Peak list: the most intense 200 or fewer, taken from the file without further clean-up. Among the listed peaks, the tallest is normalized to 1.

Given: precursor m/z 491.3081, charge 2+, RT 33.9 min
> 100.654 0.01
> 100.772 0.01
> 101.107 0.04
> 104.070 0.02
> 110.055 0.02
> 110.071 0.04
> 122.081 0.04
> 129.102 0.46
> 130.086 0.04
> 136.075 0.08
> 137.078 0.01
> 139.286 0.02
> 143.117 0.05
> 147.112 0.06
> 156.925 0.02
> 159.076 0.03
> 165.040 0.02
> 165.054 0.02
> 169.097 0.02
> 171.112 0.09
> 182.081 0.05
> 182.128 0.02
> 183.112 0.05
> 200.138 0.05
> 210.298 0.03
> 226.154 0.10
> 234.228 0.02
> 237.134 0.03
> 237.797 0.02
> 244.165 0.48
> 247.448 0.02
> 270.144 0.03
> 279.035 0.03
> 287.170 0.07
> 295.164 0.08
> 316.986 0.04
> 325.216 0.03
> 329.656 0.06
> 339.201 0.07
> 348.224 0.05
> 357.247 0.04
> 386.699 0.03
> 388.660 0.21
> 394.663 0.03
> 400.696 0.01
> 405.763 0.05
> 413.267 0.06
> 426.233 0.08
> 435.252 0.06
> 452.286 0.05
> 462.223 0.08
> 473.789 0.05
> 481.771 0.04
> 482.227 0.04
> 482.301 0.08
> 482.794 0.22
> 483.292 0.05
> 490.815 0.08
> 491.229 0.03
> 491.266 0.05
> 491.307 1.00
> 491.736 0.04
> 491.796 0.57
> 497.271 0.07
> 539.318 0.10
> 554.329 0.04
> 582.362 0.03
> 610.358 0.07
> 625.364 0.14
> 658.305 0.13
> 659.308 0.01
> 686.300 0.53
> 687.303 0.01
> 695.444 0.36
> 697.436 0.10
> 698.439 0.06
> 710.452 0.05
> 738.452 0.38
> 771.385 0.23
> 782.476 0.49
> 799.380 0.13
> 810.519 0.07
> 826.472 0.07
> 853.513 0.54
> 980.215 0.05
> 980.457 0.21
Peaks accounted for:
147.112: y(1) +K
244.165: y(2) +P
357.247: y(3) +L
695.444: y(7)
348.224: y(7)^2+
782.476: y(8) +S
853.513: y(9) +A
200.138: b(2) +KA
287.170: b(3) +S
554.329: b(6) +PAV
625.364: b(7) +A
738.452: b(8) +L
129.102: y(1)-H2O
130.086: y(1)-NH3
226.154: y(2)-H2O
182.128: b(2)-H2O
183.112: b(2)-NH3
270.144: b(3)-NH3
101.107: a(1)
710.452: a(8)
482.301: precursor-H2O^2+
482.794: precursor-NH3^2+
491.307: precursor^2+
143.117: internal AV-CO
159.076: internal AS
169.097: internal PA
171.112: internal AV
339.201: internal PAVA
452.286: internal PAVAL
483.292: precursor-NH3^2+ iso1
Shortlist:
  KASPAVALPK | 0.99
Modified residues: none
Elemental formula: C45H80N12O12
Share of listed intensity explained: 56%
Order taken from the database: P4-V6

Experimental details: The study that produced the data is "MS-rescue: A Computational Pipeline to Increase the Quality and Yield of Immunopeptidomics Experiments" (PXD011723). Species sampled: Homo sapiens. Experimental condition: strain: Jurkat; material: cells; health: T-cell acute lymphoblastic leukemia; treatment: lysis with sodium deoxycholate; dose: 0.25% (w/v); extract: HLA class I immunoprecipitation (W6/32); fraction: pooled even fractions. Protease: none. Acquired on Orbitrap Fusion Lumos.